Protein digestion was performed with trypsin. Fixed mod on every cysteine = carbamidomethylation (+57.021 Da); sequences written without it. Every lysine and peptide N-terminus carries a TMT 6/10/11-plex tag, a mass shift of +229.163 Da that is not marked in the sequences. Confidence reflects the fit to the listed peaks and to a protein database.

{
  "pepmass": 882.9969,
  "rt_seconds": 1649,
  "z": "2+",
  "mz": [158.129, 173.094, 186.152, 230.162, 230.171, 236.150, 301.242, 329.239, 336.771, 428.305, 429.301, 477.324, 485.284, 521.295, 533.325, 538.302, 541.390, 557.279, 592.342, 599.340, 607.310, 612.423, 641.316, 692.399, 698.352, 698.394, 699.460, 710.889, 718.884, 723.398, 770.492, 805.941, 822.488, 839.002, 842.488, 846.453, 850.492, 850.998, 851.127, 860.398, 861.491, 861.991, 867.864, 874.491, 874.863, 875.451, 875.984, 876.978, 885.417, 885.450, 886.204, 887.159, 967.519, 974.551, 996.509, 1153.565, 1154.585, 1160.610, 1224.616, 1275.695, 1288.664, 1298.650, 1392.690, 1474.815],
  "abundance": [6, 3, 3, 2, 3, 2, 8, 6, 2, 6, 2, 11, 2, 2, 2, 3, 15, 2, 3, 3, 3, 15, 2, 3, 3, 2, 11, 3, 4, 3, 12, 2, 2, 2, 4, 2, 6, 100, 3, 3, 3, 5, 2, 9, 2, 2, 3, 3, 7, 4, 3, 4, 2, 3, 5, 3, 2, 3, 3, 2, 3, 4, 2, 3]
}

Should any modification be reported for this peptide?
Yes. Mods: oxidation on M8.

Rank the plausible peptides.
VVIASAGM(ox)QADTK
Certainty: confident, 99%
Lower-ranked matches: none close

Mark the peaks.
230.17 tag ion
301.24 a1
329.24 b1
428.31 b2
477.32 y2
541.39 b3
592.34 y3
612.42 b4
699.46 b5
718.88 y12^2
770.49 b6
851.00 precursor-CH4SO^2
874.49 precursor-NH3^2
974.55 b8
1153.57 y9
1160.61 y10-CH4SO
1224.62 y10
1288.66 b11